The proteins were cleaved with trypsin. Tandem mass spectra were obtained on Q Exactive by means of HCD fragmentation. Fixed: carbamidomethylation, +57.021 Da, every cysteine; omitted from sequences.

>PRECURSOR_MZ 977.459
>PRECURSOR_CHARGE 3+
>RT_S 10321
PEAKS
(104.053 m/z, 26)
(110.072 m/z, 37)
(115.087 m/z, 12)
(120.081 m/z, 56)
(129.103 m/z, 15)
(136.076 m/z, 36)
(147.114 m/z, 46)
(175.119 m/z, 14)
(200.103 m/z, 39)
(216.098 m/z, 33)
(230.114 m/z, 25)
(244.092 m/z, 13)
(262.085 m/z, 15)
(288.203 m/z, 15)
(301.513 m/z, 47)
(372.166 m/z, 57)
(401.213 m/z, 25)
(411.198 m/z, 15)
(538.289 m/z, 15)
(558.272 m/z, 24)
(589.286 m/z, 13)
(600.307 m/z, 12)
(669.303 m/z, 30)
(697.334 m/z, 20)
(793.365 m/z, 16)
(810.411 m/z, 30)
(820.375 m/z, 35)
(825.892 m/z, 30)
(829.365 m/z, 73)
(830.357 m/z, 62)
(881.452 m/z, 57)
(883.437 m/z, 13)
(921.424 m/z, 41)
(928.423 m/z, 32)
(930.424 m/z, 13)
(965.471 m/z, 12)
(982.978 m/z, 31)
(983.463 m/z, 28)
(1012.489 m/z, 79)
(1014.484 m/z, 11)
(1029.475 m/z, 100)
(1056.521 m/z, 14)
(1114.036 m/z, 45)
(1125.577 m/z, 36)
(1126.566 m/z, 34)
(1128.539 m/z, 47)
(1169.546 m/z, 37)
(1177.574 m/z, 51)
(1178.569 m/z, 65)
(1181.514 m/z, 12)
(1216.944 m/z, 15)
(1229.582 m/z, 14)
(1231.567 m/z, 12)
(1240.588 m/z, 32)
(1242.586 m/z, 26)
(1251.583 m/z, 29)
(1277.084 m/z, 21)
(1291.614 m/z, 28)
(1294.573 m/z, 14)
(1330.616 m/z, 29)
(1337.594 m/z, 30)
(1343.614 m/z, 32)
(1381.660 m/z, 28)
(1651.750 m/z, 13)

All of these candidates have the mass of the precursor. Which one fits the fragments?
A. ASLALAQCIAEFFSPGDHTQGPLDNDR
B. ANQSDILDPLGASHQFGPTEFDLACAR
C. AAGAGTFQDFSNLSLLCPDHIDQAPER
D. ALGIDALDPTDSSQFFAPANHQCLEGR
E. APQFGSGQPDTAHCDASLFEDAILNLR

Candidate C: AAGAGTFQDFSNLSLLCPDHIDQAPER.

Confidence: 99%
Annotated peaks:
110.072 immonium H
115.087 a2
120.081 immonium F
175.119 y1
200.103 b3
230.114 AGT internal
401.213 y3
411.198 b6-H2O
558.272 b7-H2O
589.286 y10^2
600.307 y5
669.303 y11^2
697.334 y6-H2O
810.411 y7-H2O
825.892 y14^2
965.471 y8
982.978 y17^2
1056.521 y18^2
1114.036 y19^2
1169.546 y20-NH3^2
1177.574 y10
1178.569 y10+i
1242.586 y21-H2O^2
1251.583 y21^2
1330.616 y23^2
1337.594 y11